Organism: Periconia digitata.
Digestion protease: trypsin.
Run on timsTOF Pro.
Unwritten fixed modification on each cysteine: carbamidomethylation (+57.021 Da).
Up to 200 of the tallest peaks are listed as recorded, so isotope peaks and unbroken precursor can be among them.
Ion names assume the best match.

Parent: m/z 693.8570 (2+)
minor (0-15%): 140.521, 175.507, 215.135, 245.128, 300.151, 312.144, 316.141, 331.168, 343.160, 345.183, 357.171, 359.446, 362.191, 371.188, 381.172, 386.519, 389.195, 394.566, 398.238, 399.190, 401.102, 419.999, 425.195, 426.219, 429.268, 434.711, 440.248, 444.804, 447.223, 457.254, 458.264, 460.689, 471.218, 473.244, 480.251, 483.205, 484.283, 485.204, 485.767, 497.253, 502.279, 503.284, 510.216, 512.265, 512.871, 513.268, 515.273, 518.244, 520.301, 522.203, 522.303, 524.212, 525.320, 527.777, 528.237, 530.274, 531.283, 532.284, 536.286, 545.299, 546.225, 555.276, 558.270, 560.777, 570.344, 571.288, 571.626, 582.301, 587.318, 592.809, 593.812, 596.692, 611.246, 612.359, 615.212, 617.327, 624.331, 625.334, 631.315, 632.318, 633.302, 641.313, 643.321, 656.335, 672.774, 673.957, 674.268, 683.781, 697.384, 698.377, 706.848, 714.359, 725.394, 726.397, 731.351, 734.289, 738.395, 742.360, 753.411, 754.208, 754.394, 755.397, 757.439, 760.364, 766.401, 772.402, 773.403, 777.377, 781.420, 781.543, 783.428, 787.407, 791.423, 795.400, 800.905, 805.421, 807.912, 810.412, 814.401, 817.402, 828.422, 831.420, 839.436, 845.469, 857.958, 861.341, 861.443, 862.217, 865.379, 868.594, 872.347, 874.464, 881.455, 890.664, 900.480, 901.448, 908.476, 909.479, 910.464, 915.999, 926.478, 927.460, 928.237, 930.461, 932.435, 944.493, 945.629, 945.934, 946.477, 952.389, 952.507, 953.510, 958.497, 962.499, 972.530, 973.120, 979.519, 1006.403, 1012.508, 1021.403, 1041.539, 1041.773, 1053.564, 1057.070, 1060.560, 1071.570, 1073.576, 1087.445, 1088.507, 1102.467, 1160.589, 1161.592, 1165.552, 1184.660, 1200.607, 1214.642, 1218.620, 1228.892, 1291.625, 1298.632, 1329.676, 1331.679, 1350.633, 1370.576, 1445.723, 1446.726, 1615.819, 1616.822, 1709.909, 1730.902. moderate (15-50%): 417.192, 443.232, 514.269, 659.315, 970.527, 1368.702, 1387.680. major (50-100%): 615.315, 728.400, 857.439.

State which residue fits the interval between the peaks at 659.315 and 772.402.
The gap is 113.087, which matches leucine or isoleucine (L/I), residue mass 113.084.

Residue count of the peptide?
It contains 13 residues.

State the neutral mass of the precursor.
Applying (m/z − 1.00728) × 2 yields 1385.699 Da.

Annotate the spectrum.
443.23 = y4, 514.27 = y5, 615.32 = y6, 728.40 = y7, 857.44 = y8, 970.53 = y9, 485.77 = y9^2+, 1071.57 = y10, 536.29 = y10^2+, 1184.66 = y11, 417.19 = b4, 530.27 = b5, 659.32 = b6, 772.40 = b7, 944.49 = b9, 1041.54 = b10, 839.44 = y8-18, 952.51 = y9-18, 1053.56 = y10-18, 527.78 = y10-17^2+, 399.19 = b4-18, 512.27 = b5-18, 641.31 = b6-18, 754.39 = b7-18, 926.48 = b9-18, 502.28 = a5, 215.14 = internal LT, 503.28 = a5 isotope, 513.27 = b5-18 isotope, 515.27 = y5 isotope, 755.40 = b7-18 isotope, 773.40 = b7 isotope, 953.51 = y9-18 isotope

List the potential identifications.
SDLTIELTAPNGR, almost certain, 99%